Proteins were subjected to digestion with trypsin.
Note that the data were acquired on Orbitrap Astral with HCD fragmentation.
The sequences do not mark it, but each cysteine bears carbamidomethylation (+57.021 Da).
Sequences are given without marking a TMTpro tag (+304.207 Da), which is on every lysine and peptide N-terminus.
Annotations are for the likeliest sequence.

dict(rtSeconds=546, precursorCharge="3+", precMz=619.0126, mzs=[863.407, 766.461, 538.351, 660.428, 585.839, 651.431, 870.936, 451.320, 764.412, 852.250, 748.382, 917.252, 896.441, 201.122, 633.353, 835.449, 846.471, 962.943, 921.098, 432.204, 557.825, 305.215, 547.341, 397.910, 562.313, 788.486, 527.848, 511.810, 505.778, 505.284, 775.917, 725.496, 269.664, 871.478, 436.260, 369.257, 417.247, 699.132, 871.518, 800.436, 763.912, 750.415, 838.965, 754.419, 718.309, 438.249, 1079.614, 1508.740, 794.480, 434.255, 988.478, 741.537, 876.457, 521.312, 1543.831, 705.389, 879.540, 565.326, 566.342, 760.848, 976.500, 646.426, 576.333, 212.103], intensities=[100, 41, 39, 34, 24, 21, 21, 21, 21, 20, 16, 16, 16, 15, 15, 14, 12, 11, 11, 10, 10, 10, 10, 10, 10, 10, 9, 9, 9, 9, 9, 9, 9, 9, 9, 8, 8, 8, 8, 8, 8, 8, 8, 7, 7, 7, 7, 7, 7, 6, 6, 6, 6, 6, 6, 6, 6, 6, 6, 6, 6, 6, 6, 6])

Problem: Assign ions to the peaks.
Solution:
305.215  intact tag
434.255  b1
451.320  y1
538.351  y2
562.313  b3
633.353  b4
651.431  y3
748.382  b5
766.461  y4
863.407  b6
879.540  y5
976.500  b7

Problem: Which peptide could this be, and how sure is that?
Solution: EAGADDILDISK
Est. probability: 99%

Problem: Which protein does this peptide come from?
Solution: E3 ubiquitin-protein ligase LRSAM1 (LRSAM1, Q6UWE0), residues 27 to 38.

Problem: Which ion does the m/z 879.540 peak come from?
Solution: m/z 879.540 is identified as y5, representing the last 5 residues (LDISK), charge 1+.

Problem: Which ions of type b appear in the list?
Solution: b1, b3, b4, b5, b6 and b7.